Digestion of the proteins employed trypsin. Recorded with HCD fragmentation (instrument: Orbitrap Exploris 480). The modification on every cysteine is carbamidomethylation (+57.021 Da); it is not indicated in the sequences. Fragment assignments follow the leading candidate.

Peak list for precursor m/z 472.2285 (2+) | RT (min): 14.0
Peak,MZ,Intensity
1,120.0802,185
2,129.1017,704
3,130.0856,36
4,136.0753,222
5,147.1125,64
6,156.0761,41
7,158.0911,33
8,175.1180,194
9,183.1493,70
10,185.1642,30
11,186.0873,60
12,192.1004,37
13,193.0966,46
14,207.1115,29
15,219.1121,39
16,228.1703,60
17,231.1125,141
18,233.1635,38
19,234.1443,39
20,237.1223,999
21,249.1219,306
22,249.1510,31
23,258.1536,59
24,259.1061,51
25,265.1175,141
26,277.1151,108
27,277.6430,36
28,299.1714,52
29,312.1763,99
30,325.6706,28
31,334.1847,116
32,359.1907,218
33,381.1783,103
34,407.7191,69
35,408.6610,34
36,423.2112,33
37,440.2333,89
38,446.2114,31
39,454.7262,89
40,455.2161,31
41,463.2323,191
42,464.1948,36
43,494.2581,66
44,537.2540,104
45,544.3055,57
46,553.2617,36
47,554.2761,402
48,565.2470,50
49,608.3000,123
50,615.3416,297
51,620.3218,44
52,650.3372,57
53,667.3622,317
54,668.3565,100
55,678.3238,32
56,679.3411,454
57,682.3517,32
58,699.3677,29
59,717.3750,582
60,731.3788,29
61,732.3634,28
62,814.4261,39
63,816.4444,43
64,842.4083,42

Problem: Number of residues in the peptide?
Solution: The peptide is 8 residues long.

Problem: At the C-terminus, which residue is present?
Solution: The residue is lysine (K).

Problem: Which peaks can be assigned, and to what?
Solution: y1 +K = 147.1125, y2 +S = 234.1443, y3 +M[+15.9949] = 381.1783, y4 +I = 494.2581, y5 +N = 608.3000, y6 +A = 679.3411, y7 +Y = 842.4083, b2 +TY = 265.1175, y1-H2O = 129.1017, y1-NH3 = 130.0856, y5-CH4SO = 544.3055, y6-CH4SO = 615.3416, a2 = 237.1223, precursor-CH4SO++ = 440.2333, int ANI = 299.1714, Y immonium = 136.0753

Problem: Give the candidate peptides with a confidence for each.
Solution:
  TYANIM[+15.9949]SK, probability 90%

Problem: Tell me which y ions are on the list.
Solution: y1, y2, y3, y4, y5, y6 and y7.

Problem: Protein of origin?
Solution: Eukaryotic translation initiation factor 3 30 kDa subunit (eif-3.j, Q9XWP7), residues 96 to 103.